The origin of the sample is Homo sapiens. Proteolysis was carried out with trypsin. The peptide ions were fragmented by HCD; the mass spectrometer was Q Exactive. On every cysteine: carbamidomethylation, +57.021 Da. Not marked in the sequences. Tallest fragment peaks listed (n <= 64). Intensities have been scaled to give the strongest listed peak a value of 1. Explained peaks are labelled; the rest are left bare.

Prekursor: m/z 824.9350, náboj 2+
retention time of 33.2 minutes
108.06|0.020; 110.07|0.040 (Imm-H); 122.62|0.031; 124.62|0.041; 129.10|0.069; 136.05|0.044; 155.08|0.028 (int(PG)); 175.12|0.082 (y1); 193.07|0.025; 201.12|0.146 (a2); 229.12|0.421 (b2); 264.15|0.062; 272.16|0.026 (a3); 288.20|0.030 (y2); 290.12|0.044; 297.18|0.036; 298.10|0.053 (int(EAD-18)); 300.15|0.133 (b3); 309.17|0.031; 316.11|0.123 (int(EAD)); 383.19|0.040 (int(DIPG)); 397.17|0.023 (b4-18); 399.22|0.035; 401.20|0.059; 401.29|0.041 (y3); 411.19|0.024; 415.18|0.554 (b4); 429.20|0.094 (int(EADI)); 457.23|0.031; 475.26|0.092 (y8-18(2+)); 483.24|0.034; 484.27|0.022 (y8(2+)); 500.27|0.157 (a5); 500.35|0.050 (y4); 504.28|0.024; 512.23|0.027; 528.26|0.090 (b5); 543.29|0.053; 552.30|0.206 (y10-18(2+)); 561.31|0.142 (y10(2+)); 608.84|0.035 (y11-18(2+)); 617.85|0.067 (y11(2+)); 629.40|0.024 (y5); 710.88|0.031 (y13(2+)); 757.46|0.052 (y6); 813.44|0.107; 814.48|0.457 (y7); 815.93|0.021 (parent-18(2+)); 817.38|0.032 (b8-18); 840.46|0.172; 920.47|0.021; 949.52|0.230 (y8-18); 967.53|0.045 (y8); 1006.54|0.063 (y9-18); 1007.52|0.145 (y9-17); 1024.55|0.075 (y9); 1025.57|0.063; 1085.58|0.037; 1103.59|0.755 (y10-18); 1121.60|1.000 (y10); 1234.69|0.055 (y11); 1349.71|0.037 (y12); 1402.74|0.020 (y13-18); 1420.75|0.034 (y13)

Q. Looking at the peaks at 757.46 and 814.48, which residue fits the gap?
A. They sit 57.02 apart, and that matches glycine (G) (residue mass 57.02).

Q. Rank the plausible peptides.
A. VEADIPGH[Oxidation]GQEVLIR [90%]